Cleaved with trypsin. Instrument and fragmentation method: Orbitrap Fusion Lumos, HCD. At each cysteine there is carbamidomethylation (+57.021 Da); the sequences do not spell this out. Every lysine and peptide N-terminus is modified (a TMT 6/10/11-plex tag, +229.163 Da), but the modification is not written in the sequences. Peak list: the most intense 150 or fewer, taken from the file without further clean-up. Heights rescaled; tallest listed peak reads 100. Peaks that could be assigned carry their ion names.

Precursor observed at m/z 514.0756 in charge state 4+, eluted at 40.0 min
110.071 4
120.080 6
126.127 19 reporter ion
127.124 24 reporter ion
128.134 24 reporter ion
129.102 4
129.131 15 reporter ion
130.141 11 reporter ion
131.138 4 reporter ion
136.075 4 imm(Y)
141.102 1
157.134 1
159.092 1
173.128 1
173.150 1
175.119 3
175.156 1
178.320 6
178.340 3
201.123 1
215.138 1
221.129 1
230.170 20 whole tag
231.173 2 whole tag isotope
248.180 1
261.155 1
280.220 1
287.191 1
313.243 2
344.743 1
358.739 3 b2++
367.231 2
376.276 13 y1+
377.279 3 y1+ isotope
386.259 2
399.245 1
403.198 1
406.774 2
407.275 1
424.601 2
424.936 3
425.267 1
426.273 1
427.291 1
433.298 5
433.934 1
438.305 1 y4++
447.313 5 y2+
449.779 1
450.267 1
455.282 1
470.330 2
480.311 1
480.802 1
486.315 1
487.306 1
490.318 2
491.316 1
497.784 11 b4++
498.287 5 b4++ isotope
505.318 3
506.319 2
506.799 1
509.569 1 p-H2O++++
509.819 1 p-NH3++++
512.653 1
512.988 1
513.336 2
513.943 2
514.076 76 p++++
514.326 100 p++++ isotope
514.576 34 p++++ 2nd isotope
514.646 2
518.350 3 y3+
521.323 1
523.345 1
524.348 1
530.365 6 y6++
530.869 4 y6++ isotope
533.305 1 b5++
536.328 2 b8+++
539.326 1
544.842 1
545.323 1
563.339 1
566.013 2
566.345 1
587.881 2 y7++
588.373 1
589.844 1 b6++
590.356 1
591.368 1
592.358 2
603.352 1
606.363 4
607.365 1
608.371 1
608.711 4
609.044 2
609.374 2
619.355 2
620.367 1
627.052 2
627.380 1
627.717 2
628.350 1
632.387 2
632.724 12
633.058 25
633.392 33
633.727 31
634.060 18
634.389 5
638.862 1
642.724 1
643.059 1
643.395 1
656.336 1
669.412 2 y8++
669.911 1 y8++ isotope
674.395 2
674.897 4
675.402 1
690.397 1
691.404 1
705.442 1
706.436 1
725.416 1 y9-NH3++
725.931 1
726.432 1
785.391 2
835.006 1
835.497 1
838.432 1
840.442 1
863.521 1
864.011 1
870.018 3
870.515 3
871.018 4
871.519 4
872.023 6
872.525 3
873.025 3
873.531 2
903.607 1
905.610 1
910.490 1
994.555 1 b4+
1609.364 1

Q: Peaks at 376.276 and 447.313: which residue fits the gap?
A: It works out to 71.037, which fits alanine (A) (residue mass 71.037).

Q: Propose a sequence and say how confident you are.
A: KEYDALKAAK
Confidence in the match: 99%

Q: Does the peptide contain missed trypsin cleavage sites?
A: Missed cleavages: 2; C-terminal to K1 and K7.

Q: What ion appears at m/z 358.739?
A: m/z 358.739 is labelled b2++, which refers to the first 2 residues (KE), charge 2+.

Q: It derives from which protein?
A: Leucine-rich repeat-containing protein 59 (LRRC59, Q96AG4), residues 201 to 210.

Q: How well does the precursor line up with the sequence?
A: The error is -1.0 ppm, given a calculated m/z of 514.0761.